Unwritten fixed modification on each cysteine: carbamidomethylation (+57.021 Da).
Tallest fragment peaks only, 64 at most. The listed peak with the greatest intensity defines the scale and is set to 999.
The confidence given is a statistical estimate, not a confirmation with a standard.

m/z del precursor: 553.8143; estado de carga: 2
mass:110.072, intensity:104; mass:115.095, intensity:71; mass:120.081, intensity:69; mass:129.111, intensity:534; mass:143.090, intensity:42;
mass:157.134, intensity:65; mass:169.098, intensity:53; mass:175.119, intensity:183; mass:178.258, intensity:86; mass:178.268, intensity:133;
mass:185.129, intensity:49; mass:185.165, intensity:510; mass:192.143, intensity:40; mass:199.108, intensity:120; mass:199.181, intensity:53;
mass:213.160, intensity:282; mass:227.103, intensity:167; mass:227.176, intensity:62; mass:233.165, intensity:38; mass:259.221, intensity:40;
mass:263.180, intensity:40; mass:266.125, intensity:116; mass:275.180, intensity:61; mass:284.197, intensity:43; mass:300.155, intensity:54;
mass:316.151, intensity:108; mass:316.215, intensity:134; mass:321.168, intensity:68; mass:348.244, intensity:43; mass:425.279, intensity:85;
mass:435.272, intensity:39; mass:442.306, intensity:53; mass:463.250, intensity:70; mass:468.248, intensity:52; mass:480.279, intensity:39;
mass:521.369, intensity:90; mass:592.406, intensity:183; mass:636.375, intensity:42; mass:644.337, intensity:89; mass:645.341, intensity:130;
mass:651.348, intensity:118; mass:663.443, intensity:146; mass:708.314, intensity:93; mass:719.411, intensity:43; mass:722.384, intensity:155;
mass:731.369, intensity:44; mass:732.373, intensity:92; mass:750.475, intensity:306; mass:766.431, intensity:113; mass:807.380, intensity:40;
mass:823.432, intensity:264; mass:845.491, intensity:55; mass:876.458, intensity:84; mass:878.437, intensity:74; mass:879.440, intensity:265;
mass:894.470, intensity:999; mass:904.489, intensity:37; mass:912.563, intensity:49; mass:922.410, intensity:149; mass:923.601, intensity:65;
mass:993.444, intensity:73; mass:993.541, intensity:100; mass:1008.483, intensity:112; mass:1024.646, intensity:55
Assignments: 175.119 (y1), 435.272 (y3), 651.348 (y5), 722.384 (y6), 823.432 (y7), 894.470 (y8), 993.541 (y9), 213.160 (b2), 284.197 (b3), 876.458 (y8-H2O), 185.165 (a2), 120.081 (immonium F)
Candidate: IVATASELFR
P(correct): 99%
PTMs: none | Molecular formula: C50H83N13O15 | Monoisotopic mass: 1105.6132 Da | Error: +0.8 ppm | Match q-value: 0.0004 | From protein: Transcriptional regulator protein, TetR family (RHE_CH00461, Q2KD04) | Taxon: Rhizobium etli | Precursor neutral mass: 1105.614 Da

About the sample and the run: Source organism: Rhizobium etli CFN 42. Recorded for this sample: strain: CFN42; material: free-living cells; setting: free-living culture; time: 6 h growth; medium: minimal medium with ammonium chloride and succinate. Protease for the digest: trypsin. Setup: LTQ, HCD.